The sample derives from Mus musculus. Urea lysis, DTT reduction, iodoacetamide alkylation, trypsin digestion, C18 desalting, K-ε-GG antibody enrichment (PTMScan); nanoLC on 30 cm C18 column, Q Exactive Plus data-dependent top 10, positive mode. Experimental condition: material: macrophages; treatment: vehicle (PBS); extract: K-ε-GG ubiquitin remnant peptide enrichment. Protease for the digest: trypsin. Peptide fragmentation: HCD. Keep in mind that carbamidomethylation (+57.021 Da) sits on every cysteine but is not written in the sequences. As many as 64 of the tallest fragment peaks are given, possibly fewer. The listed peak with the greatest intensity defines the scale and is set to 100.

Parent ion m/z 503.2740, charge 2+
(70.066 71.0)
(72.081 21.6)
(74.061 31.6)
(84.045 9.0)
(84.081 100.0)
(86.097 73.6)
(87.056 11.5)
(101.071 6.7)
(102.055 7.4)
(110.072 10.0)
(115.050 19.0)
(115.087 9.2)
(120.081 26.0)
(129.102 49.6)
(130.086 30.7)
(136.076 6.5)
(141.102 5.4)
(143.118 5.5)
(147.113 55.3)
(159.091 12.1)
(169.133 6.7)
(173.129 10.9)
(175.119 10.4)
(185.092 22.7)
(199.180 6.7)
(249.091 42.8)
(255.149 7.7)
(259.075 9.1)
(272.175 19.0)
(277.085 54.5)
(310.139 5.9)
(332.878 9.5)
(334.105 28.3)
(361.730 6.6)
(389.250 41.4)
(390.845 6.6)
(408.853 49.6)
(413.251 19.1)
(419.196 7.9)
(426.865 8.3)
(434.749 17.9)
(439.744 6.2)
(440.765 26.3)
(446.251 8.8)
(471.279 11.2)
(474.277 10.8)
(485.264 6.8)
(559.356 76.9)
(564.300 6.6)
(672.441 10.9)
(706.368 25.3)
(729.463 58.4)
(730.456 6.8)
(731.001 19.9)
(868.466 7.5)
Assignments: {"y1": 147.113, "y2": 389.250, "y4": 559.356, "y5": 672.441, "y6": 729.463, "b2": 277.085, "b3": 334.105, "y1-H2O": 129.102, "y1-NH3": 130.086, "b2-H2O": 259.075, "a2": 249.091, "internal GLK[+114.0429]": 413.251, "imm. E-H2O": 84.045, "imm. K-NH3": 84.081, "imm. L/I": 86.097, "imm. E": 102.055}
Peptide call: M[+15.9949]EGIGLK[+114.0429]K
Conf.: 99%
Error: +1.0 ppm | Bond coverage: 5 of 7 | Source protein: PRA1 family protein 3 (Arl6ip5, Q8R5J9) | Measured neutral mass: 1004.533 Da